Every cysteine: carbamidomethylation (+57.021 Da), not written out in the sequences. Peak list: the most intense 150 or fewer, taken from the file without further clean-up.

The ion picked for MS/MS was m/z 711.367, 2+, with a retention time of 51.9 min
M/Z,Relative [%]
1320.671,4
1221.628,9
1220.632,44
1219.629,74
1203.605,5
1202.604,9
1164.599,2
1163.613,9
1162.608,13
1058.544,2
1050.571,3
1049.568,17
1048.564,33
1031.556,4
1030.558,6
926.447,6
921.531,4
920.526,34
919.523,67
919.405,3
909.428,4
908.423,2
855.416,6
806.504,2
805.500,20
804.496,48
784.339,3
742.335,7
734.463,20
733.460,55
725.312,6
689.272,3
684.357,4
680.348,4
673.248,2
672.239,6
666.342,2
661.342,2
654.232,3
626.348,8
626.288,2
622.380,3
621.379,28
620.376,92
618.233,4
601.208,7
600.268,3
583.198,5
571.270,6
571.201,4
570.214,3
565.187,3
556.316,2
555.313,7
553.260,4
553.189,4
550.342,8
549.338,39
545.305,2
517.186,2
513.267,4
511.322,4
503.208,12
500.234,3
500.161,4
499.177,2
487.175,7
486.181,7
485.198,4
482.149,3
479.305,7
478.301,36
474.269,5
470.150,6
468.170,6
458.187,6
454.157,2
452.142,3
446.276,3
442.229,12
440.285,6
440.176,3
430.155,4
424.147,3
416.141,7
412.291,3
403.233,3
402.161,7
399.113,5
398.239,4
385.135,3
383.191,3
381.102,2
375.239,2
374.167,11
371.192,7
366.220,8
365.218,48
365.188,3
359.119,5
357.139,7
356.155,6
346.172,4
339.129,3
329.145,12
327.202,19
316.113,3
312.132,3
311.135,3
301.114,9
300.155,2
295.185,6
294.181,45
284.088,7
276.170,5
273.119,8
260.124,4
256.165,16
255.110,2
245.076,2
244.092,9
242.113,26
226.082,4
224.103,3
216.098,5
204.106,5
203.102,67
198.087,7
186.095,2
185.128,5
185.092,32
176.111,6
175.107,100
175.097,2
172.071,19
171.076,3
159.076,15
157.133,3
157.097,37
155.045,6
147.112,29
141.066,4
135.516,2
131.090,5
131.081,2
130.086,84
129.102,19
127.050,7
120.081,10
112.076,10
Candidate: TTGNEDAIAALAFK
Posterior probability: 0.99
Monoisotopic mass: 1420.7198 Da; Backbone bonds with an ion: 13 of 13
Marked peaks:
147.112 → y1
294.181 → y2
365.218 → y3
478.301 → y4
549.338 → y5
620.376 → y6
733.460 → y7
804.496 → y8
919.523 → y9
1048.564 → y10
1162.608 → y11
1219.629 → y12
1320.671 → y13
203.102 → b2
260.124 → b3
374.167 → b4
503.208 → b5
618.233 → b6
689.272 → b7
129.102 → y1-H2O
130.086 → y1-NH3
276.170 → y2-H2O
1030.558 → y10-H2O
1202.604 → y12-NH3
185.092 → b2-H2O
242.113 → b3-H2O
356.155 → b4-H2O
357.139 → b4-NH3
485.198 → b5-H2O
486.181 → b5-NH3
601.208 → b6-NH3
672.239 → b7-NH3
784.339 → b8-H2O
175.107 → a2
346.172 → a4
131.081 → internal TG-CO
141.066 → internal TG-H2O
157.133 → internal AI-CO
159.076 → internal TG
172.071 → internal GN
185.128 → internal AI
216.098 → internal NE-CO
226.082 → internal NE-H2O
244.092 → internal NE
245.076 → internal ED
255.110 → internal TGN-H2O
256.165 → internal AIA
273.119 → internal TGN
300.155 → internal DAI
301.114 → internal GNE
316.113 → internal EDA
327.202 → internal AIAA
359.119 → internal NED
371.192 → internal DAIA
402.161 → internal TGNE
403.233 → internal ALAF
416.141 → internal GNED
430.155 → internal NEDA
120.081 → Imm-F
131.090 → y1-NH3 isotope
176.111 → a2 isotope
186.095 → b2-H2O isotope
204.106 → b2 isotope
295.185 → y2 isotope
366.220 → y3 isotope
479.305 → y4 isotope
550.342 → y5 isotope
621.379 → y6 isotope
622.380 → y6 2nd isotope
673.248 → b7-NH3 isotope
734.463 → y7 isotope
805.500 → y8 isotope
806.504 → y8 2nd isotope
920.526 → y9 isotope
921.531 → y9 2nd isotope
1031.556 → y10-H2O isotope
1049.568 → y10 isotope
1050.571 → y10 2nd isotope
1163.613 → y11 isotope
1203.605 → y12-NH3 isotope
1220.632 → y12 isotope
1221.628 → y12 2nd isotope

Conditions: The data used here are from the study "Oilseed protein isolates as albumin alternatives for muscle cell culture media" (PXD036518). Recorded for this sample: organism: Brassica napus; material: rapeseed protein isolate; extract: alkaline extraction, acid precipitation, soluble at pH 7.2, ultrafiltration 3 kDa. enzyme=trypsin. Data were collected with HCD fragmentation on Orbitrap Exploris 480.